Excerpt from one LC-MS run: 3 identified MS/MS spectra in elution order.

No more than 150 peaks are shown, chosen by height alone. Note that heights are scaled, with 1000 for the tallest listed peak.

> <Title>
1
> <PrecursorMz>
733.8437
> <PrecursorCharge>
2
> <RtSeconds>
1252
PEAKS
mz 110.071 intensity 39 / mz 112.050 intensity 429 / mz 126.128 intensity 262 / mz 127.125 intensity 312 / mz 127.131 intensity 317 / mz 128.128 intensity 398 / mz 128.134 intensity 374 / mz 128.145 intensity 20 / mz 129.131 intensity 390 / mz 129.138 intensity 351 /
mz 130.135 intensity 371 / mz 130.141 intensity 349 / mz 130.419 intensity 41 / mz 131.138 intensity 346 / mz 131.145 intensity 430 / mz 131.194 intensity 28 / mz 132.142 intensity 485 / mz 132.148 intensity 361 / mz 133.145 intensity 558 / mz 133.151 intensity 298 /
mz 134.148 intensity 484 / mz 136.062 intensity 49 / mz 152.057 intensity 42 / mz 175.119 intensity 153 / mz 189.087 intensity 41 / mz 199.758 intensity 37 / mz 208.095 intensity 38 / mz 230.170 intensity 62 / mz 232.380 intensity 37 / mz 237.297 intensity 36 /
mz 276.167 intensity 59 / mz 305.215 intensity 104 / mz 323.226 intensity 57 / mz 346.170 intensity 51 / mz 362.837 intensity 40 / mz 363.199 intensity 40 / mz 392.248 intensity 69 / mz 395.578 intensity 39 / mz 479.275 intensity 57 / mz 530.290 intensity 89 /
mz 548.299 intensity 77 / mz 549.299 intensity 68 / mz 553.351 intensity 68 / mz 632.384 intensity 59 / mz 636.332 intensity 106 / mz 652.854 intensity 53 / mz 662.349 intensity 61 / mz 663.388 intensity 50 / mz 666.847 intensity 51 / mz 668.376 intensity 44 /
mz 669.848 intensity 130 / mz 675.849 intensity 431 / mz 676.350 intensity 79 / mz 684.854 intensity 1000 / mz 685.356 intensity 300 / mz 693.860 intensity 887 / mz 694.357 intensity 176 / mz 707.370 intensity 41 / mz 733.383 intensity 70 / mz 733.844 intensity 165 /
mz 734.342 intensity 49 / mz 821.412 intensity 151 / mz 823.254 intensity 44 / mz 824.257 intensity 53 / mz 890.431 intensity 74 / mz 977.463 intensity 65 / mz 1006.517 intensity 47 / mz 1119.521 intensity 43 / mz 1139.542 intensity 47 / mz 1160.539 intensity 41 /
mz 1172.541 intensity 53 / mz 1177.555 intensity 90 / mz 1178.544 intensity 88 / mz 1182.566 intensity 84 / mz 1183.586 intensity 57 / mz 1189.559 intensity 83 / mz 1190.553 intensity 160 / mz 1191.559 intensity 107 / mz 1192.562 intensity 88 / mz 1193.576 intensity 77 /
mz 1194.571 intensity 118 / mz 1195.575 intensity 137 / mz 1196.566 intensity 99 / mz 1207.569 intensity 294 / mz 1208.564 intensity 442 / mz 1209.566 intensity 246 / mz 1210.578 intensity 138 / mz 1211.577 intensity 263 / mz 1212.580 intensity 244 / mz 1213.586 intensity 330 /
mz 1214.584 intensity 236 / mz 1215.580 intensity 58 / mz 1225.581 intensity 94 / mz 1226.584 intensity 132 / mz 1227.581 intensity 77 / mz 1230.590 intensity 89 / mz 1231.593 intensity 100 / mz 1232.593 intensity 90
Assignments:
- 175.119: y1 +R
- 276.167: y2 +T
- 363.199: y3 +S
- 636.332: y6 +SSV
- 707.370: y7 +A
- 821.412: y8 +N
- 392.248: b1 +[+304.2071]-S
- 479.275: b2 +S
- 346.170: y3-NH3
- 890.431: y9-H3PO4
- 977.463: y10-H3PO4
- 548.299: b3-H3PO4
- 662.349: b4-H3PO4
- 1006.517: b8-H3PO4
- 684.854: precursor-H3PO4^2
- 733.844: precursor^2
- 305.215: cleaved tag
- 126.128: tag reporter
- 127.125: tag reporter
- 127.131: tag reporter
- 128.128: tag reporter
- 128.134: tag reporter
- 129.131: tag reporter
- 129.138: tag reporter
- 130.135: tag reporter
- 130.141: tag reporter
- 131.138: tag reporter
- 131.145: tag reporter
- 132.142: tag reporter
- 132.148: tag reporter
- 133.145: tag reporter
- 133.151: tag reporter
- 134.148: tag reporter
- 685.356: precursor-H3PO4^2 isotope
- 734.342: precursor^2 isotope
Top hit: [+304.2071]-SSS[+79.9663]NASSVSTR [0.98]
Calculated monoisotopic mass: 1465.6735 Da
Bonds covered: 8 of 10
Neutral mass: 1465.673 Da

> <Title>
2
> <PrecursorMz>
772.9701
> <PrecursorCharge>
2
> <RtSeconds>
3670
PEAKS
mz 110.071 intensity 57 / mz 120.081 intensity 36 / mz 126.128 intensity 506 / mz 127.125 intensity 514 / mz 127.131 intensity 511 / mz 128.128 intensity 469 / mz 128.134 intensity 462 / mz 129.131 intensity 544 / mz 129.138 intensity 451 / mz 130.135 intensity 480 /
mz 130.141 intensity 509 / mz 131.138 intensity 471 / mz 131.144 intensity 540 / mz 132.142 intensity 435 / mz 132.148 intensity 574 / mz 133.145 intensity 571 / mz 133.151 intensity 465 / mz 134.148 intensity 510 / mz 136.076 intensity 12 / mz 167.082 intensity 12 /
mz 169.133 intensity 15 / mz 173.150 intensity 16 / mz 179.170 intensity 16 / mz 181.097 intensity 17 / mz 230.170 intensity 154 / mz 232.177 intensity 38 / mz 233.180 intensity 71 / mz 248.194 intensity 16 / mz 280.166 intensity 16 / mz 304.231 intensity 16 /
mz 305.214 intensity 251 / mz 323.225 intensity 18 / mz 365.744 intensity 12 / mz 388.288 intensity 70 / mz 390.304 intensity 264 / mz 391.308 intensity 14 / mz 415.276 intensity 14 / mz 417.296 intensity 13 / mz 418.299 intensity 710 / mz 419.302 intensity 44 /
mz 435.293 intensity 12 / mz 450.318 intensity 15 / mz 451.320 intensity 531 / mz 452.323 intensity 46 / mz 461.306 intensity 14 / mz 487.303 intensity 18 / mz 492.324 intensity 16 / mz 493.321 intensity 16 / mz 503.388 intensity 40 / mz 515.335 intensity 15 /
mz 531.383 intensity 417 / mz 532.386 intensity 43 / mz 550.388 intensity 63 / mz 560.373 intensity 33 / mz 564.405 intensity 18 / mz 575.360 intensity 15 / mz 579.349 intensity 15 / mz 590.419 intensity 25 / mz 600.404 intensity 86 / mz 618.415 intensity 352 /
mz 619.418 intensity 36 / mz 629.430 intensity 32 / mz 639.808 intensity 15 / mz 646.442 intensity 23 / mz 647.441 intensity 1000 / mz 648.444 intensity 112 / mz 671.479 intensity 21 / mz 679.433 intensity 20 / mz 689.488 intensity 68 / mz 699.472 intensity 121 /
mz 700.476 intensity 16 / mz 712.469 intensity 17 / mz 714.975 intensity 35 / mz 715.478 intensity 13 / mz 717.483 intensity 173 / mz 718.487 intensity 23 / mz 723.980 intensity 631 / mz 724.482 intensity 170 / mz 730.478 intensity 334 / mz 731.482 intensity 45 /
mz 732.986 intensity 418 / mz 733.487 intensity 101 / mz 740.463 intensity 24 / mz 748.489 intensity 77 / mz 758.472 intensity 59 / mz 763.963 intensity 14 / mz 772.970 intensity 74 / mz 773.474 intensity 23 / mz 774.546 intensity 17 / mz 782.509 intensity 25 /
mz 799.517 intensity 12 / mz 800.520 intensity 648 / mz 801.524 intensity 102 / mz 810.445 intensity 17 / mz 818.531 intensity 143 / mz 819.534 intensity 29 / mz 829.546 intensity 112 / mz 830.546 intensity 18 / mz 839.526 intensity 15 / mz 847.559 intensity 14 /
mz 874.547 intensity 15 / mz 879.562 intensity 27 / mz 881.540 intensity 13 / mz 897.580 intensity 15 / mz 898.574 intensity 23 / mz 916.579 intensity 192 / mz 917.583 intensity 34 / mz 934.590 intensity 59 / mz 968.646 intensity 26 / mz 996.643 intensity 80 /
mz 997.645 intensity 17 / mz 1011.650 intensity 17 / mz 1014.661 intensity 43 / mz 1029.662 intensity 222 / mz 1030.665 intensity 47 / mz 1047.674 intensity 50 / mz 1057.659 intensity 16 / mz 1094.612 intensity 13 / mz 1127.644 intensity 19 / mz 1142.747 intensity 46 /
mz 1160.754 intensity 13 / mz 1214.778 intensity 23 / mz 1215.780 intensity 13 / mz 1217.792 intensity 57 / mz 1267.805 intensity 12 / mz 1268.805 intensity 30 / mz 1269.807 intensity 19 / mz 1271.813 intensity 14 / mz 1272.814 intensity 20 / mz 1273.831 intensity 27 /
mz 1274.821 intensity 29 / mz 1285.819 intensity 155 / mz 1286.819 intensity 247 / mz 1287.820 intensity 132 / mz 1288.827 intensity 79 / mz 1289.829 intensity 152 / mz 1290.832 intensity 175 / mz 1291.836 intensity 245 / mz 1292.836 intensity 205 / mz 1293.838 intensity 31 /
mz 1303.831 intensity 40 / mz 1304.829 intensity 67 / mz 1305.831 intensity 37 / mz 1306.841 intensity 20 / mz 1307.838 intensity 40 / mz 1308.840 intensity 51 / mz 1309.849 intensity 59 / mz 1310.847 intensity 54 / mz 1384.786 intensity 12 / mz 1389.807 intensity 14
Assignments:
- 451.320: y1 +K[+304.2071]
- 550.388: y2 +V
- 647.441: y3 +P
- 1127.644: y7
- 418.299: b1 +[+304.2071]-I
- 531.383: b2 +I
- 618.415: b3 +S
- 717.483: b4 +V
- 1094.612: b7 +T[+79.9663]PV
- 629.430: y3-H2O
- 730.478: y4-H3PO4
- 810.445: y4-H2O
- 365.744: y4-H3PO4^2
- 829.546: y5-H3PO4
- 415.276: y5-H3PO4^2
- 916.579: y6-H3PO4
- 1029.662: y7-H3PO4
- 515.335: y7-H3PO4^2
- 600.404: b3-H2O
- 699.472: b4-H2O
- 800.520: b5-H3PO4
- 897.580: b6-H3PO4
- 996.643: b7-H3PO4
- 390.304: a1
- 503.388: a2
- 590.419: a3
- 689.488: a4
- 723.980: precursor-H3PO4^2
- 763.963: precursor-H2O^2
- 772.970: precursor^2
- 305.214: cleaved tag
- 126.128: tag reporter
- 127.125: tag reporter
- 127.131: tag reporter
- 128.128: tag reporter
- 128.134: tag reporter
- 129.131: tag reporter
- 129.138: tag reporter
- 130.135: tag reporter
- 130.141: tag reporter
- 131.138: tag reporter
- 131.144: tag reporter
- 132.142: tag reporter
- 132.148: tag reporter
- 133.145: tag reporter
- 133.151: tag reporter
- 134.148: tag reporter
- 391.308: a1 isotope
- 419.302: b1 isotope
- 452.323: y1 isotope
- 532.386: b2 isotope
- 619.418: b3 isotope
- 648.444: y3 isotope
- 700.476: b4-H2O isotope
- 718.487: b4 isotope
- 724.482: precursor-H3PO4^2 isotope
- 731.482: y4-H3PO4 isotope
- 773.474: precursor^2 isotope
- 801.524: b5-H3PO4 isotope
- 830.546: y5-H3PO4 isotope
- 917.583: y6-H3PO4 isotope
- 997.645: b7-H3PO4 isotope
- 1030.665: y7-H3PO4 isotope
Top hit: [+304.2071]-IISVT[+79.9663]PVK[+304.2071] [0.99]
Calculated monoisotopic mass: 1543.9236 Da
Bonds covered: 7 of 7
Neutral mass: 1543.926 Da

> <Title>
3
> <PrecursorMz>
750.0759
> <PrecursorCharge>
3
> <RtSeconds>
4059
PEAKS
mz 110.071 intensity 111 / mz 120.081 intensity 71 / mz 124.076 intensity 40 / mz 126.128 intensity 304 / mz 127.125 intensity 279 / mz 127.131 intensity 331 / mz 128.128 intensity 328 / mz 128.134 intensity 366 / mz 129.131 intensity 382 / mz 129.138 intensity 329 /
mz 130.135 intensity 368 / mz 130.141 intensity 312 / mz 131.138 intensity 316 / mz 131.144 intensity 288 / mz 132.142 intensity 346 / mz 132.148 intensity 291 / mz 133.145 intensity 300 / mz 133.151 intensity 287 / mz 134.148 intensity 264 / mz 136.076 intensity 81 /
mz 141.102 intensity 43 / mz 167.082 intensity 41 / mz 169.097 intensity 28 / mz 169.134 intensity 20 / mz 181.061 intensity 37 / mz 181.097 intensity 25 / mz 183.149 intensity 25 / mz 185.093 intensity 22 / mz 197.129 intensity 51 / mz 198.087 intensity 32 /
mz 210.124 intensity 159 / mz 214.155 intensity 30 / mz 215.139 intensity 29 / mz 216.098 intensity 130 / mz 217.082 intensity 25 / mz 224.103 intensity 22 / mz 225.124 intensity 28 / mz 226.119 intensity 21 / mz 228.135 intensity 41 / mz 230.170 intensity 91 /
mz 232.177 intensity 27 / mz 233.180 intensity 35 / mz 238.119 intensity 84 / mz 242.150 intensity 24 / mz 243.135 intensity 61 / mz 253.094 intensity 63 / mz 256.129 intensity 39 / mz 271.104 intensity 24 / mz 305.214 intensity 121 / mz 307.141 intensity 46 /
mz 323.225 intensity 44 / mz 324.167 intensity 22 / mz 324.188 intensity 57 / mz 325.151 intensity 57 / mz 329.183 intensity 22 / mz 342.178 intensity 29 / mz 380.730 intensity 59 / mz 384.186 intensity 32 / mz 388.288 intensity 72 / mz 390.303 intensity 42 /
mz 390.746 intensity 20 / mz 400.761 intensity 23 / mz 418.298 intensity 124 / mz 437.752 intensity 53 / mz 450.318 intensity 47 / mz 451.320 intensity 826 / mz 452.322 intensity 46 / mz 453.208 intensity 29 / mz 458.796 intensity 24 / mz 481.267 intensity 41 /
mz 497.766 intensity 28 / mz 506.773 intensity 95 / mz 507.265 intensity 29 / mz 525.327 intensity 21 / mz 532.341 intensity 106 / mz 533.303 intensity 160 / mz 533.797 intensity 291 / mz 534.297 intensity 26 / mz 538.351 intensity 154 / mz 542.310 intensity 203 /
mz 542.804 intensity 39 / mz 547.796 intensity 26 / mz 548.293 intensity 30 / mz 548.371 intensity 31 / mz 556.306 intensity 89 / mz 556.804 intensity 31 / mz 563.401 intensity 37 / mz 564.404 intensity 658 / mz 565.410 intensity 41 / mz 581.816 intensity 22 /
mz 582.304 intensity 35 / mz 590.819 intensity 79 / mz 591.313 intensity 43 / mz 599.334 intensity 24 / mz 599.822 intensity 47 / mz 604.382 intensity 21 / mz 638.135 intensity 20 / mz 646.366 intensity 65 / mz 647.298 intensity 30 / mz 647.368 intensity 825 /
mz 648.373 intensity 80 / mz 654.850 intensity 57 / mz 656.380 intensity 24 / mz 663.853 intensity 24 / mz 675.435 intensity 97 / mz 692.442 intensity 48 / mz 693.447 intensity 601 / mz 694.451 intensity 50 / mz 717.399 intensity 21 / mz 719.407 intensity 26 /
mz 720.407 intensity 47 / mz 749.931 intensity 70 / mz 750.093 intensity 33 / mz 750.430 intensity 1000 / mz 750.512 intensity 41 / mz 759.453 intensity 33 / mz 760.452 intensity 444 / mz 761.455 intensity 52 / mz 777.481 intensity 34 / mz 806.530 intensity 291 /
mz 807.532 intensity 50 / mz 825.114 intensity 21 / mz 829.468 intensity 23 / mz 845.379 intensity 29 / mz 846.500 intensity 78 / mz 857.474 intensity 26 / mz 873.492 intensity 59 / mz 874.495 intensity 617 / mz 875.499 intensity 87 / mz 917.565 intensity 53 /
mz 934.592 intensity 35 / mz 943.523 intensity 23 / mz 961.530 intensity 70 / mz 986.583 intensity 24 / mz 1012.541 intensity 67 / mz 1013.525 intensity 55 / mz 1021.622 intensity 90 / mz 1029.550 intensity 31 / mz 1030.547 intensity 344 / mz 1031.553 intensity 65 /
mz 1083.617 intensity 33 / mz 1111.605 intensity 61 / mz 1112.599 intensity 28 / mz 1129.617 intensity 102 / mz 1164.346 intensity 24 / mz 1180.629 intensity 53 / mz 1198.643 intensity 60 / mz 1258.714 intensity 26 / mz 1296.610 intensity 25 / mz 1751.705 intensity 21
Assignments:
- 451.320: y1 +K[+304.2071]
- 564.404: y2 +L
- 693.447: y3 +E
- 806.530: y4 +L
- 934.592: y5 +Q
- 1021.622: y6 +S
- 418.298: b1 +[+304.2071]-L
- 532.341: b2 +N
- 647.368: b3 +D
- 760.452: b4 +L
- 874.495: b5 +N
- 961.530: b6 +S
- 675.435: y3-H2O
- 917.565: y5-NH3
- 458.796: y5-H2O^2
- 857.474: b5-NH3
- 943.523: b6-H2O
- 1030.547: b7-H3PO4
- 1129.617: b8-H3PO4
- 1296.610: b9-H2O
- 390.303: a1
- 846.500: a5
- 198.087: internal-SQ-H2O
- 214.155: internal-QL-CO
- 215.139: internal-LE-CO
- 216.098: internal-SQ
- 225.124: internal-LE-H2O
- 228.135: internal-LN
- 242.150: internal-QL
- 243.135: internal-LE
- 329.183: internal-SQL
- 305.214: cleaved tag
- 126.128: tag reporter
- 127.125: tag reporter
- 127.131: tag reporter
- 128.128: tag reporter
- 128.134: tag reporter
- 129.131: tag reporter
- 129.138: tag reporter
- 130.135: tag reporter
- 130.141: tag reporter
- 131.138: tag reporter
- 131.144: tag reporter
- 132.142: tag reporter
- 132.148: tag reporter
- 133.145: tag reporter
- 133.151: tag reporter
- 134.148: tag reporter
- 452.322: y1 isotope
- 565.410: y2 isotope
- 648.373: b3 isotope
- 694.451: y3 isotope
- 761.455: b4 isotope
- 807.532: y4 isotope
- 875.499: b5 isotope
- 1031.553: b7-H3PO4 isotope
Top hit: [+304.2071]-LNDLNSS[+79.9663]VSQLELK[+304.2071] [0.98]
Calculated monoisotopic mass: 2247.2009 Da
Bonds covered: 12 of 13
Neutral mass: 2247.206 Da

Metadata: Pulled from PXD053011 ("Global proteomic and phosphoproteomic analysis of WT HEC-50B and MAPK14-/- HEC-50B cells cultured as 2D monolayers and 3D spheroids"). This one is from Homo sapiens. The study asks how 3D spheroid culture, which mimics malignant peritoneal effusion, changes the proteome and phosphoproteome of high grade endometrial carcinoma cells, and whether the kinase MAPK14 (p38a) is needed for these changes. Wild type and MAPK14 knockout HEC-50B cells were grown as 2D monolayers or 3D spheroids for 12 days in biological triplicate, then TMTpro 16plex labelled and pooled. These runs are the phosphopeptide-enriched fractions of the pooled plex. CSK lysis, reduction/alkylation, LysC/trypsin digestion, TMTpro 16plex labelling, pooling, high pH reversed-phase fractionation, Fe-NTA phosphopeptide enrichment; nanoLC on Aurora C18, 100 min gradient, Orbitrap Exploris 480 turboTMTpro, HCD. Recorded for this sample: strain: HEC-50B; material: cells; time: 12 days culture; extract: phosphopeptides (Fe-NTA enrichment); mixed conditions: wild type and MAPK14 knockout, 2D monolayer and 3D spheroid; fraction: 4. Peptides were generated by digestion with trypsin. Which instrument and fragmentation? Orbitrap Exploris 480 and HCD.